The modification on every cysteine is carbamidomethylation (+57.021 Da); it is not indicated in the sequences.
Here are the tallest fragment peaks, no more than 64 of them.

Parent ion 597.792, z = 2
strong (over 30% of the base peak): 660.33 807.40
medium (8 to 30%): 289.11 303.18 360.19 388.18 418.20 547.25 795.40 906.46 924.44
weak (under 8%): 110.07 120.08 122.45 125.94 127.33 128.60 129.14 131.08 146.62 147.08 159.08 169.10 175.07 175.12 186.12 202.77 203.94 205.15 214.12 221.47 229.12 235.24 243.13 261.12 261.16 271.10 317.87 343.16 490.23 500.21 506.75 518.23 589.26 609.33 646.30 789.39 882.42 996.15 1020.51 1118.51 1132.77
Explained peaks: imm. F 120.08; a2 147.08; b2 175.07; y1 175.12; int NV-28 186.12; int NV 214.12; int LE 243.13; a3 261.12; int FL 261.16; b3-18 271.10; b3 289.11; y3 303.18; a4 360.19; b4 388.18; y4 418.20; b5-17 518.23; y5 547.25; y6 660.33; y7-18 789.39; y7 807.40; y8 906.46; y9 1020.51
What it could be: {"SSNVFLEN[Deamidated]GAR": 0.99}
PTMs: deamidation on N8 | Share of listed intensity explained: 76% | Backbone bonds with an ion: 8 of 10 | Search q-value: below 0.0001 | Taxon: Ferrimicrobium acidiphilum | Precursor neutral mass: 1193.569 Da | Order not fixed by the main ion series: G9-A10

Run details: Sample source (organism): Ferrimicrobium acidiphilum DSM 19497. Protease used: trypsin. The measurements used Orbitrap Fusion as the mass spectrometer and HCD for fragmentation.